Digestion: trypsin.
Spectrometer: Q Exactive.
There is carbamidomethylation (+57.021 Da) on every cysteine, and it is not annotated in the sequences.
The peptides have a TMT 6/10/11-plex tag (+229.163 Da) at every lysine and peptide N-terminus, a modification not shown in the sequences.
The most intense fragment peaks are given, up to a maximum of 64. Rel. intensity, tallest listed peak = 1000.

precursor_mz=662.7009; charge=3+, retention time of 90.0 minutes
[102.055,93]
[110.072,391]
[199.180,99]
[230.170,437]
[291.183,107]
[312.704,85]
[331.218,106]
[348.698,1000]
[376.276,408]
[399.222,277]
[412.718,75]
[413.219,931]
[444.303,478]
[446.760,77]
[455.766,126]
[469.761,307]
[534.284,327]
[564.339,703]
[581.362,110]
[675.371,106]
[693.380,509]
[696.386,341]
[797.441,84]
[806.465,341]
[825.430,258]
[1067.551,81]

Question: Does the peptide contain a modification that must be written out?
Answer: None to report.

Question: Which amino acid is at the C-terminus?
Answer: K (lysine).

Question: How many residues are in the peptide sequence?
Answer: Length: 13 residues.

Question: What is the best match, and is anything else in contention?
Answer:
* TLHDELEIIEGMK, probability 99%

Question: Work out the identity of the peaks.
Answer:
376.276,y1
564.339,y3
693.380,y4
806.465,y5
331.218,b1
444.303,b2
581.362,b3
291.183,b3^2
696.386,b4
348.698,b4^2
825.430,b5
413.219,b5^2
469.761,b6^2
1067.551,b7
534.284,b7^2
675.371,y4-H2O
102.055,Imm-E
110.072,Imm-H
230.170,tag ion